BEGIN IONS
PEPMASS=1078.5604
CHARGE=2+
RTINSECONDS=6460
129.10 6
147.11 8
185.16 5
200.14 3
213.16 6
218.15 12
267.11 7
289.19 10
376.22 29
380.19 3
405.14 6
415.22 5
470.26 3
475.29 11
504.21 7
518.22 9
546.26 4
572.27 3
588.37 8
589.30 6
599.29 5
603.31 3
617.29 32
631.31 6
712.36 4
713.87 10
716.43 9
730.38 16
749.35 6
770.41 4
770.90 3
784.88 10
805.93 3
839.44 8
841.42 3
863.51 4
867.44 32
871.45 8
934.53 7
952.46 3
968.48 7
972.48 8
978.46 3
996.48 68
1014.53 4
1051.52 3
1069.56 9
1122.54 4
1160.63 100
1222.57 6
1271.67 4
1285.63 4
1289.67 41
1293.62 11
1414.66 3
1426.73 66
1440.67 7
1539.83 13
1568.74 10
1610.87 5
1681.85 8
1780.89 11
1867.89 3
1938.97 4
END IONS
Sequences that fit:
1) VLSDMAIHEPEAFGALVSAAK: confident, 99%
PTMs: none
Chemical formula: C96H154N24O30S
Calculated monoisotopic mass: 2155.0983 Da
Neutral mass: 2155.106 Da
Order not fixed by the main ion series: V1-L2, S3-D4, P10-E11
Assigned peaks: 129.10 y1-H2O; 147.11 y1; 185.16 a2; 200.14 y2-H2O; 213.16 b2; 218.15 y2; 267.11 internal HE; 289.19 y3; 376.22 y4; 380.19 internal IHE; 405.14 internal SDMA; 415.22 b4; 475.29 y5; 546.26 b5; 588.37 y6; 589.30 a6; 599.29 b6-H2O; 617.29 b6; 712.36 b7-H2O; 713.87 y14++; 716.43 y8; 730.38 b7; 749.35 b14++; 770.41 y15++; 784.88 b15++; 805.93 y16++; 839.44 a8; 841.42 b16++; 863.51 y9; 867.44 b8; 871.45 y17++; 934.53 y10; 968.48 a9; 972.48 y19++; 978.46 b9-H2O; 996.48 b9; 1069.56 precursor-H2O++; 1160.63 y12; 1222.57 b11; 1271.67 y13-H2O; 1289.67 y13; 1293.62 b12; 1426.73 y14; 1440.67 b13; 1539.83 y15; 1568.74 b15; 1610.87 y16; 1681.85 b16; 1780.89 b17; 1938.97 b19

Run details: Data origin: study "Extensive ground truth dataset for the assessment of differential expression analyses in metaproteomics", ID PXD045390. Enzyme: trypsin. Instrument: Orbitrap Exploris 480 (fragmentation by HCD).